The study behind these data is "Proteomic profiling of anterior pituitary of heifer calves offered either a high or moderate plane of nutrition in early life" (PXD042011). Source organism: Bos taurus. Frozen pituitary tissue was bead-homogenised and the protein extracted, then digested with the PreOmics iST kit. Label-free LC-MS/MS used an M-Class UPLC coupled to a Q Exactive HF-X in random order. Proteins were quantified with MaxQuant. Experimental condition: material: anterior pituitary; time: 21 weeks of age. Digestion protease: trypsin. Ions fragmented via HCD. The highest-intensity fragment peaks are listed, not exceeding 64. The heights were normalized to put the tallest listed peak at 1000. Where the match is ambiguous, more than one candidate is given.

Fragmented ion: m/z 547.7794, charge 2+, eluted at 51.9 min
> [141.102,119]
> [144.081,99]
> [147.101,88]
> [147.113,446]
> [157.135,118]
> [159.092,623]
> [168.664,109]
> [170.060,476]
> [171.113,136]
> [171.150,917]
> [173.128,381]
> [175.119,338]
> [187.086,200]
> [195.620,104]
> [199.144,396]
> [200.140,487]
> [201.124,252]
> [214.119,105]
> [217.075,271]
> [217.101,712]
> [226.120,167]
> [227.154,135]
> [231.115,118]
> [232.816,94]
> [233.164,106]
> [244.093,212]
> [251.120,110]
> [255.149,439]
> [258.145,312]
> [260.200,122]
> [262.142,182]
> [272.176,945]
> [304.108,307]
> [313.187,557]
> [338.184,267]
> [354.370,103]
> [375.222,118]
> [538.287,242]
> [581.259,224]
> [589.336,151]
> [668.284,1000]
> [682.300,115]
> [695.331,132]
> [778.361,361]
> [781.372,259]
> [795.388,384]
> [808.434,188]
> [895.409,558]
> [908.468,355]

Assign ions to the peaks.
- y1, 147.113
- immonium W, 159.092
- y2, 262.142
- a2, 272.176
- y3, 375.222
- y4, 538.287
- y6-NH3, 778.361
- y6, 795.388
- y7, 908.468

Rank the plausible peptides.
WIQEYLDK
Match confidence: 0.99

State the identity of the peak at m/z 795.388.
The ion at m/z 795.388 is y6, corresponding to the last 6 residues (QEYLDK), charge 1+.

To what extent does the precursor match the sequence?
The calculated m/z equals 547.7795; accordingly, the error equals -0.1 ppm.